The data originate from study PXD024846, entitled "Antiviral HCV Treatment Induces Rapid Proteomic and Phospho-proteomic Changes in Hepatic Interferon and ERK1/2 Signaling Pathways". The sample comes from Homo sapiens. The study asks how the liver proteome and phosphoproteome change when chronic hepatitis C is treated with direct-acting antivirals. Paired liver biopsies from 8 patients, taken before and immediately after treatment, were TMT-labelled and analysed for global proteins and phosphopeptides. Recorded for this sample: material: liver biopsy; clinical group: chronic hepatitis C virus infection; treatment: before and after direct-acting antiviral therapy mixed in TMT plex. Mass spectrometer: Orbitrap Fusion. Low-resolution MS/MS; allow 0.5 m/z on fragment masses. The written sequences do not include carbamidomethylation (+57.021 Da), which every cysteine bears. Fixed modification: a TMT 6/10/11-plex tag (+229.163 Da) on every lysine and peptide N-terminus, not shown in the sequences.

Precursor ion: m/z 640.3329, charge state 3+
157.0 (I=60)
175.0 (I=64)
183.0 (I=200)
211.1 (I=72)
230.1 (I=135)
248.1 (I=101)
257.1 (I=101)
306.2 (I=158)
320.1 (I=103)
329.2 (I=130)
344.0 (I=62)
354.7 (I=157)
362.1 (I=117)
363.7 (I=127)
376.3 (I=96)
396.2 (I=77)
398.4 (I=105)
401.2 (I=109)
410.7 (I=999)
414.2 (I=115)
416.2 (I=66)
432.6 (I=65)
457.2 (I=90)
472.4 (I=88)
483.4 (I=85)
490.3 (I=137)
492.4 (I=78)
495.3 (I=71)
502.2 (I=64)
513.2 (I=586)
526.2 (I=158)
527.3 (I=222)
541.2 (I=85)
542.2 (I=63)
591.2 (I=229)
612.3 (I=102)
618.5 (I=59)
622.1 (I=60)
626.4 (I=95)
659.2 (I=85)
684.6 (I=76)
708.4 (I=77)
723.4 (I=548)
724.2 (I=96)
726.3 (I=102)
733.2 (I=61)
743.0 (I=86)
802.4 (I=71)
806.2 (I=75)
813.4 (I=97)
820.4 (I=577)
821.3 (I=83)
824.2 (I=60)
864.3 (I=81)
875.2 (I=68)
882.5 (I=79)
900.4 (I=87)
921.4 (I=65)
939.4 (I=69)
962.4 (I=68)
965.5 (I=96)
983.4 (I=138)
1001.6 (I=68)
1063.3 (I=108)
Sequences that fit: {"NLS[Phospho]LSSSTPPLPSPGR": "85%", "NLSLS[Phospho]SSTPPLPSPGR": "15%"}
These differ only in where the modification sits.
Modified residues: phosphorylation on S3; Molecular formula: C77[13C]4H137N21[15N]O29P; Calculated monoisotopic mass: 1917.9764 Da; Explained intensity: 53%; Order not fixed by the main ion series: S3-S7, P14-G15
Ion assignments for the first candidate: {"y1 +R": 175.0, "y3 +PG": 329.2, "y4 +S": 416.2, "y5 +P": 513.2, "y5++": 257.1, "y6 +L": 626.4, "y7 +P": 723.4, "y7++": 362.1, "y8 +P": 820.4, "y8++": 410.7, "y9 +T": 921.4, "b1 +N": 344.0, "b2 +L": 457.2, "y1-H2O": 157.0, "y5-H2O": 495.3, "y8-H2O": 802.4, "b3-H3PO4": 526.2, "b5-H3PO4": 726.3, "b6-H3PO4": 813.4, "b7-H3PO4": 900.4, "b8-H3PO4": 1001.6, "b8-H2O++": 541.2, "y7 iso1": 724.2, "y8 iso1": 821.3}